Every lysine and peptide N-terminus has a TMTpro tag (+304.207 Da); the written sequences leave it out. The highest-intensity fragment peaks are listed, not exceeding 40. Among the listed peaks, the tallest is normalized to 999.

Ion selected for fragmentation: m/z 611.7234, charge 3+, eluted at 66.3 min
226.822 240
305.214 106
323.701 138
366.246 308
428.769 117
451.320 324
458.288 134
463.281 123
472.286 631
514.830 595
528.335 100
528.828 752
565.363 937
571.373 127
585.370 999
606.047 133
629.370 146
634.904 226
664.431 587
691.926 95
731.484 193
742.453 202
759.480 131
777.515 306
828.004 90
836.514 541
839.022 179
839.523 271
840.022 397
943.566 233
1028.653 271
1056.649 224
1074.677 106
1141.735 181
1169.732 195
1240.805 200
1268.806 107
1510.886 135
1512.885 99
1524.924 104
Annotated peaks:
  305.214 tag ion
  323.701 b3++
  428.769 b5++
  451.320 y1
  458.288 y10+++
  463.281 b6-H2O++
  472.286 b6++
  528.828 b7++
  565.363 y2
  585.370 b8++
  606.047 precursor-NH3+++
  629.370 b3-NH3
  634.904 b9++
  664.431 y3
  691.926 b10++
  731.484 a4
  742.453 b4-NH3
  759.480 b4
  777.515 y4
  943.566 b6
  1028.653 a7
  1056.649 b7
  1074.677 y7
  1141.735 a8
  1169.732 b8
  1240.805 a9
  1268.806 b9
Shortlist:
#1 RANIPSILVNK - 65%
#2 RANIPSIIVNK - 35%
The sequence fits with Ile and with Leu.
Observed mass: 1832.148 Da

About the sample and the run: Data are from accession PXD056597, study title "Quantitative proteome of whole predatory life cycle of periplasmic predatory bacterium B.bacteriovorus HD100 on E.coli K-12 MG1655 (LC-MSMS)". Taxon: Bdellovibrio bacteriovorus HD100. Sample conditions: strain: HD100 and K-12 MG1655; material: cell pellet; genotype: wild type; medium: Ca/HEPES buffer. The proteins had been digested by trypsin. MS/MS acquired on Orbitrap Fusion Lumos.